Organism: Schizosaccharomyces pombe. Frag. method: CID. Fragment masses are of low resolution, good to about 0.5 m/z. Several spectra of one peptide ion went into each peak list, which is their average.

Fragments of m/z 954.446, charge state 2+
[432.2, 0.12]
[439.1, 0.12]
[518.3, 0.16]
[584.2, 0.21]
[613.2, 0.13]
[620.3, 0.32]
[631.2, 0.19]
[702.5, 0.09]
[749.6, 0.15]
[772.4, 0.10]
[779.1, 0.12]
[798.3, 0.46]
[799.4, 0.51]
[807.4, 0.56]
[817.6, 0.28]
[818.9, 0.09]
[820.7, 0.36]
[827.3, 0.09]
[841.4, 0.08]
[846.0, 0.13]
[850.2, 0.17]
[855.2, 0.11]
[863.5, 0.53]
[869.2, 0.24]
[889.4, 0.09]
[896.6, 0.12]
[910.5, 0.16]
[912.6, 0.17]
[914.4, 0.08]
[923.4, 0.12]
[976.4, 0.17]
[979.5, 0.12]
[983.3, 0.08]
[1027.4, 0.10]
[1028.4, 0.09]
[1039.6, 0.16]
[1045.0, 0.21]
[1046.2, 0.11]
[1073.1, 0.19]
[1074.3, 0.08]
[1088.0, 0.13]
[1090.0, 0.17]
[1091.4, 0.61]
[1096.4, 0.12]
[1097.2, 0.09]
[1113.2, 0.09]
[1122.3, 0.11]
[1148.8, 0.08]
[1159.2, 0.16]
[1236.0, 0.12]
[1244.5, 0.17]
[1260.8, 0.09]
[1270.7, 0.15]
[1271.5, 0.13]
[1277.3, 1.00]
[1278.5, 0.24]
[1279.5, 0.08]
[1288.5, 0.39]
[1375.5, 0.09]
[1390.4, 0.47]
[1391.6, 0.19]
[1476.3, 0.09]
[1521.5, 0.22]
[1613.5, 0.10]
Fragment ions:
mz,ion
1277.3,y10
1091.4,y9
807.4,b14++
863.5,y7
799.4,b7-H2O
1390.4,y11
1288.5,b11
620.3,y5
1278.5,y10 isotope
1521.5,y12
1391.6,y11 isotope
631.2,b6
976.4,y8
518.3,b5
613.2,b6-H2O
432.2,y3
1027.4,b9-H2O
1613.5,b14
1375.5,b12
914.4,b8-H2O
Top candidate: DGTLMLWDLNESTHLY
P(correct): 99%
Modifications: none; Chemical formula: C85H126N20O28S; Calculated monoisotopic mass: 1906.8771 Da; Explained intensity: 50%; Protein match: Small ribosomal subunit protein RACK1 (cpc2, Q10281); Protein's organism: Schizosaccharomyces pombe; Order not fixed by the main ion series: D1-L4, N10-E11, L15-Y16